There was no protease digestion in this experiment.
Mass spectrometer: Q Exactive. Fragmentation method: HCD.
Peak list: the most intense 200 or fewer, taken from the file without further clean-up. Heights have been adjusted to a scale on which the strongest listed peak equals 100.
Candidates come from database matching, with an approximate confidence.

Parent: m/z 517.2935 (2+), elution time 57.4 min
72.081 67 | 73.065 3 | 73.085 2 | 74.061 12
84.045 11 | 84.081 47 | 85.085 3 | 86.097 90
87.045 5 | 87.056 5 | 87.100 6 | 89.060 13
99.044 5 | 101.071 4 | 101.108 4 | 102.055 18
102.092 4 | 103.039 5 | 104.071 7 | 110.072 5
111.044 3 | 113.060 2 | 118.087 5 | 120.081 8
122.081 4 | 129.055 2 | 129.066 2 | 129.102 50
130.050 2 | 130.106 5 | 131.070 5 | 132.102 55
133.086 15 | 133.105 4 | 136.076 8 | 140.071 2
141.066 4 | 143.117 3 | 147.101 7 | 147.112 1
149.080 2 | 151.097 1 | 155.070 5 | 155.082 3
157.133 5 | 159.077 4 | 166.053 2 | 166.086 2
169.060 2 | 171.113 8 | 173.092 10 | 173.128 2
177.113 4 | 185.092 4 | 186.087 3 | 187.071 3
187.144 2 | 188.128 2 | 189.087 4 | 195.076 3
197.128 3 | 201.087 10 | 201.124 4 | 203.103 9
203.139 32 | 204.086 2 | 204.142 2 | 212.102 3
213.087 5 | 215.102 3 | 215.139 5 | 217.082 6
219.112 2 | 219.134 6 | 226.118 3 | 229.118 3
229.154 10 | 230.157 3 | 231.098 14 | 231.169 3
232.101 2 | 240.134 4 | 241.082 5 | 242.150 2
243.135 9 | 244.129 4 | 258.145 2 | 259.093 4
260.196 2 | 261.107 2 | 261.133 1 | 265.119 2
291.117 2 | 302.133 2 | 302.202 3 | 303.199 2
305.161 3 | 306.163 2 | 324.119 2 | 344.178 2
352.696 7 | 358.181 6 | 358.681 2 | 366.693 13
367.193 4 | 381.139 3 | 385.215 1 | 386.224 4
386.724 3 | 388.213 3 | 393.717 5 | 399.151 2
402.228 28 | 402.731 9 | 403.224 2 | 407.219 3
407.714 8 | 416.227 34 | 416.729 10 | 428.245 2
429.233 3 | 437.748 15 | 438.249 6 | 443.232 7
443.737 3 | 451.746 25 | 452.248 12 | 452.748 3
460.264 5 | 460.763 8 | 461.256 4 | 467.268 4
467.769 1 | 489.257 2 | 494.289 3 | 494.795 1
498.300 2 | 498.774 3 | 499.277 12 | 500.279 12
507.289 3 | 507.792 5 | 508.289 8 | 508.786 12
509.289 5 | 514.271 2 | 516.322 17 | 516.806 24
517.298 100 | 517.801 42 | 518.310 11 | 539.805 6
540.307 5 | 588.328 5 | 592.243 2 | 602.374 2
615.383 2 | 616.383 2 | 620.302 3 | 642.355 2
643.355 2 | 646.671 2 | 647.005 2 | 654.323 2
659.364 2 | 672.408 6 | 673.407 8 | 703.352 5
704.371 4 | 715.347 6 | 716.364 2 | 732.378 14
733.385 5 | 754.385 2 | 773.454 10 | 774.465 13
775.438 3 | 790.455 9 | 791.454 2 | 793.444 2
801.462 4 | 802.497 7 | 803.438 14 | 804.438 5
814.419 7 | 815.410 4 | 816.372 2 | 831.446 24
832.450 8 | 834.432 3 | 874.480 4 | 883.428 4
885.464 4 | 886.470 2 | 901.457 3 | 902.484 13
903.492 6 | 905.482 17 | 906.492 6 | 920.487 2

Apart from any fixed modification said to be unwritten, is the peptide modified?
No modification to report.

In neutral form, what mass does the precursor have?
Mass (neutral) 1032.572 Da, computed as (m/z − 1.00728) × 2.

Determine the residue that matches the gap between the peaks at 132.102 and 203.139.
Gap 71.037: alanine (A), residue mass 71.037.

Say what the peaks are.
132.102 = y1 +L; 203.139 = y2 +A; 790.455 = y7; 905.482 = y8 +D; 244.129 = b2 +KD; 514.271 = b4 +NR; 732.378 = b6 +FA; 366.693 = b6^2; 831.446 = b7 +V; 416.227 = b7^2; 902.484 = b8 +A; 451.746 = b8^2; 226.118 = b2-18; 715.347 = b6-17; 358.181 = b6-17^2; 814.419 = b7-17; 407.219 = b7-18^2; 407.714 = b7-17^2; 885.464 = b8-17; 443.232 = b8-17^2; 101.108 = a1; 508.289 = precursor-18^2; 143.117 = internal AV-28; 171.113 = internal AV; 219.112 = internal FA; 242.150 = internal AVA; 489.257 = internal NRFA; 72.081 = imm V; 84.081 = imm K-17; 86.097 = imm L/I; 87.056 = imm N; 120.081 = imm F; 73.085 = imm V isotope; 85.085 = imm K-17 isotope; 87.100 = imm L/I isotope; 133.105 = y1 isotope; 204.142 = y2 isotope; 358.681 = b6-17^2 isotope; 367.193 = b6^2 isotope; 416.729 = b7^2 isotope; 443.737 = b8-17^2 isotope; 452.248 = b8^2 isotope; 452.748 = b8^2 2nd isotope; 733.385 = b6 isotope; 791.454 = y7 isotope; 832.450 = b7 isotope; 886.470 = b8-17 isotope; 903.492 = b8 isotope; 906.492 = y8 isotope

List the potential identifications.
KDNRFAVAL - 98%

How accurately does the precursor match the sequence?
The computed m/z is 517.2931; the error is therefore +0.8 ppm.

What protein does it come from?
Transcription elongation factor SPT5 (SUPT5H, O00267), residues 579 to 587.

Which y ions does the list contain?
y1, y2, y7 and y8.